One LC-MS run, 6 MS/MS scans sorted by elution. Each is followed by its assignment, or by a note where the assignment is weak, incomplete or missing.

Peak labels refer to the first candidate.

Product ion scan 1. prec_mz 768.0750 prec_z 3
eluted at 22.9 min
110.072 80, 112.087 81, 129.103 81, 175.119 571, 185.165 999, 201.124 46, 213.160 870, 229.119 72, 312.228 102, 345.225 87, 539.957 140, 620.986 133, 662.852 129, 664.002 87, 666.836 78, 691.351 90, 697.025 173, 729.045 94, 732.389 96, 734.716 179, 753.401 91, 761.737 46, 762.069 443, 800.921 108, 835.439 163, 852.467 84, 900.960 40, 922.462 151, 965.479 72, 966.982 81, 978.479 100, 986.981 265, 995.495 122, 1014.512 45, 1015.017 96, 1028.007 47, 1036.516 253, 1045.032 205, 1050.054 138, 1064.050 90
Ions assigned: 175.119 y1; 345.225 y3; 852.467 y7; 662.852 y12²⁺; 995.495 y17²⁺; 664.002 y17³⁺; 1045.032 y18²⁺; 697.025 y18³⁺; 734.716 y19³⁺; 213.160 b2; 312.228 b3; 1014.512 b18²⁺; 1064.050 b19²⁺; 835.439 y7-NH3; 732.389 y13-NH3²⁺; 800.921 y14-NH3²⁺; 922.462 y16-NH3²⁺; 986.981 y17-NH3²⁺; 1036.516 y18-NH3²⁺; 666.836 b12-H2O²⁺; 185.165 a2; 761.737 prec-H2O³⁺; 762.069 prec-NH3³⁺; 201.124 internal TV; 229.119 internal VE; 110.072 imm H; 112.087 imm R-NH3; 1015.017 b18²⁺ iso1
Proposed peptides:
1) VLVENEHRGSQTVSYTRAVR with an M+1 precursor: fairly confident, 90%
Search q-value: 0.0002; Protein: Mucin-2 (Fcgbp, E9Q9C6); Neutral mass: 2301.203 Da (M+1 peak); Stretches of unproven order: E4-R8, G9-V13, S14-R17

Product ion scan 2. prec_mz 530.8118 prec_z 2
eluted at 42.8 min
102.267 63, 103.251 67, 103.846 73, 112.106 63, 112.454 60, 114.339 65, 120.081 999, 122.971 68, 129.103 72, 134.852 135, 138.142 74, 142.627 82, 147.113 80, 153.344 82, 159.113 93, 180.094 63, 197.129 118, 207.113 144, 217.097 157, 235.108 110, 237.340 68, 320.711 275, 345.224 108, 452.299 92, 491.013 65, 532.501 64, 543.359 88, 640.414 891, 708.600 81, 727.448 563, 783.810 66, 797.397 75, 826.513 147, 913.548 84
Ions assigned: 345.224 y3; 543.359 y5; 640.414 y6; 320.711 y6²⁺; 727.448 y7; 826.513 y8; 913.548 y9; 235.108 b2; 217.097 b2-H2O; 207.113 a2; 197.129 internal PV; 452.299 internal PVVR; 120.081 imm F
Proposed peptides:
1) FSVSPVVRVA: confident, 99%
Precursor error: +1.3 ppm; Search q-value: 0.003; Protein: Elongation factor 2 (Eef2, P58252); Neutral mass: 1059.609 Da; Stretches of unproven order: R8-A10

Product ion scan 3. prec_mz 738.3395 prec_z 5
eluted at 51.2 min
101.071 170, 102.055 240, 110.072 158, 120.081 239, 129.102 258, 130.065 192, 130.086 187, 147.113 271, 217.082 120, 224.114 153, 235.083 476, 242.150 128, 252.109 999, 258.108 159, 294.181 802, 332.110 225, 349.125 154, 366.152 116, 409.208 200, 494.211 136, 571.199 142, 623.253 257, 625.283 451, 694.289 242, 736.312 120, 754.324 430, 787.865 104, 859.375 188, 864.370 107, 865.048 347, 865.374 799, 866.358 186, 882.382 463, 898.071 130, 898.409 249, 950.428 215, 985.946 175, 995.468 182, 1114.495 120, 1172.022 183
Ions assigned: 147.113 y1; 294.181 y2; 409.208 y3; 625.283 y5; 754.324 y6; 882.382 y7; 995.468 y8; 252.109 b2; 366.152 b3; 494.211 b4; 623.253 b5; 694.289 b6; 865.048 b21³⁺; 898.071 b22³⁺; 129.102 y1-H2O; 130.086 y1-NH3; 736.312 y6-H2O; 864.370 y7-H2O; 235.083 b2-NH3; 349.125 b3-NH3; 224.114 a2; 217.082 internal ES; 242.150 internal IQ; 258.108 internal QE; 332.110 internal SED; 101.071 imm Q; 102.055 imm E; 110.072 imm H; 120.081 imm F; 865.374 y7-H2O iso1; 898.409 b22³⁺ iso1
Proposed peptides:
1) NHNQEAPNDQNQRC[Carbamidomethyl]NLRSTWEVIQESEDFK with an M+1 precursor: fairly confident, 85%
2) something else: doubtful, 15%
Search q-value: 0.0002; Protein: Calcium-activated chloride channel regulator 1 (Clca1, Q9D7Z6); Neutral mass: 3686.661 Da (M+1 peak); Stretches of unproven order: N1-H2, P7-E21, S26-E27

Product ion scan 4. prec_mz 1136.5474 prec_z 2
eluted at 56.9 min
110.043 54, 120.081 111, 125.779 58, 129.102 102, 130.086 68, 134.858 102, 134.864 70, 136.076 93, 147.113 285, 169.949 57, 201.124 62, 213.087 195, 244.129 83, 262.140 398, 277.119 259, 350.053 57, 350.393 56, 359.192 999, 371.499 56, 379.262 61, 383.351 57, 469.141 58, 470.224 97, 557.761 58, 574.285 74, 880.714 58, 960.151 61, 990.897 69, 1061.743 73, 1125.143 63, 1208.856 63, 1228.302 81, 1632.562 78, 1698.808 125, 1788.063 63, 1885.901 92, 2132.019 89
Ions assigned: 147.113 y1; 262.140 y2; 359.192 y3; 574.285 y5; 277.119 b2; 129.102 y1-H2O; 130.086 y1-NH3; 244.129 y2-H2O; 470.224 y4-NH3; 201.124 internal IS; 213.087 internal PD; 120.081 imm F; 136.076 imm Y
Proposed peptides:
1) FEISAIRDLTTGYDDSQPDK with an M+1 precursor: fairly confident, 90%
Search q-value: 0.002; Protein: Phosphopentomutase (Pgm2, Q7TSV4); Neutral mass: 2271.080 Da (M+1 peak); Stretches of unproven order: F1-E2, I3-D15, S16-Q17

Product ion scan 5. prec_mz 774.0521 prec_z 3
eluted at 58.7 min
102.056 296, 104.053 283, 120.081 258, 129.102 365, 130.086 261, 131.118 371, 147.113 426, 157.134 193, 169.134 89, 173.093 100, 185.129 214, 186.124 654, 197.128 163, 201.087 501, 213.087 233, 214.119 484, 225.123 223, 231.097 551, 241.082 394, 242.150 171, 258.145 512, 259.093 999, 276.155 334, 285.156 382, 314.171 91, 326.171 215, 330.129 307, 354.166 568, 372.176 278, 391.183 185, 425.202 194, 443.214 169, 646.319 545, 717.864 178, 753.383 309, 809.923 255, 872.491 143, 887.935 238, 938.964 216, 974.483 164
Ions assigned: 147.113 y1; 276.155 y2; 391.183 y3; 717.864 y13²⁺; 753.383 y14²⁺; 809.923 y15²⁺; 938.964 y17²⁺; 974.483 y18²⁺; 259.093 b2; 372.176 b3; 443.214 b4; 129.102 y1-H2O; 130.086 y1-NH3; 258.145 y2-H2O; 241.082 b2-H2O; 354.166 b3-H2O; 425.202 b4-H2O; 102.056 a1; 231.097 a2; 157.134 internal LA-CO; 173.093 internal AE-CO; 185.129 internal LA; 201.087 internal AE; 242.150 internal LQ; 314.171 internal ELA; 330.129 internal AEE
Proposed peptides:
1) EELAEELASSLSGRNTLQDEK with an M+1 precursor: fairly confident, 90%
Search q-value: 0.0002; Protein: Myosin-11 (Myh11, O08638); Neutral mass: 2319.134 Da (M+1 peak); Stretches of unproven order: S9-Q18

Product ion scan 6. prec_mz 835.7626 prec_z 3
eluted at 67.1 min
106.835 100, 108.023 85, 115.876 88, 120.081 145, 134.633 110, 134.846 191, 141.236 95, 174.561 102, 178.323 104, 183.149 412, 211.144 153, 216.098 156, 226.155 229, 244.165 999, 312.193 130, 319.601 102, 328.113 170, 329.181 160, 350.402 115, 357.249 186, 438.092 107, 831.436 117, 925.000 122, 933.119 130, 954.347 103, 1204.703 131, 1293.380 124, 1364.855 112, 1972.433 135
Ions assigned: 244.165 y2; 357.249 y3; 925.000 y16²⁺; 328.113 b3; 226.155 y2-H2O; 312.193 internal PLT; 329.181 internal LTN; 120.081 imm F
Proposed peptides:
1) DDPLTNLNTAFDVAERFLDIPK with an M+1 precursor: tentative, 60%
2) something else: tentative, 40%
Neutral mass: 2504.266 Da (M+1 peak)

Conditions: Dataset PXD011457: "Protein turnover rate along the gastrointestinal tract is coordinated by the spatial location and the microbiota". The analysed material came from Mus musculus. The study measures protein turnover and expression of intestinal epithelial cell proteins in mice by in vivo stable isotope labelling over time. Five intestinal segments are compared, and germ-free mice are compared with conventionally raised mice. Experimental condition: treatment: germ-free. Cleavage enzyme: trypsin. Fragmentation technique: HCD.